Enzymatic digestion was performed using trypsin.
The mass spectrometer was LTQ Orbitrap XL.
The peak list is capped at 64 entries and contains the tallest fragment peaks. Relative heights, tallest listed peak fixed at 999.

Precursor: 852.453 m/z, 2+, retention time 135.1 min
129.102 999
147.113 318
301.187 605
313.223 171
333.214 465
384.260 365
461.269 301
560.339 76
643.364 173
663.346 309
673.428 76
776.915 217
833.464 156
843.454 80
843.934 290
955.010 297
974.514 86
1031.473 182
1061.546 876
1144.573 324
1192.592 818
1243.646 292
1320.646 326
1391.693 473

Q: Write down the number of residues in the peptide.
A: Length: 16 residues.

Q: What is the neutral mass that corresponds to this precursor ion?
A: By the relation M = (m/z − 1.00728) × 2, M is 1702.891 Da.

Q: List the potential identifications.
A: KALAQMSADDIVQSVK
ID confidence: 99%

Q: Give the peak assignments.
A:
ion	m/z
y1-H2O	129.102
y1	147.113
b3	313.223
y3	333.214
b4	384.260
y4	461.269
y5	560.339
b6	643.364
y6	673.428
prec-H2O 2+	843.454
prec-NH3 2+	843.934
y9	974.514
b10	1031.473
y10	1061.546
b11	1144.573
y11	1192.592
b12	1243.646
y12	1320.646
y13	1391.693

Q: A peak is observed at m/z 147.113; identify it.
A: At m/z 147.113 the ion is y1, which denotes the last residue (K), charge 1+.

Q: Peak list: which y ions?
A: y1, y3, y4, y5, y6, y9, y10, y11, y12 and y13.

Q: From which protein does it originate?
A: NADH-quinone oxidoreductase subunit F (nuoF, Q88FH3), residues 48 to 63.

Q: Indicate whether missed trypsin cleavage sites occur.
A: 1 missed, following K1.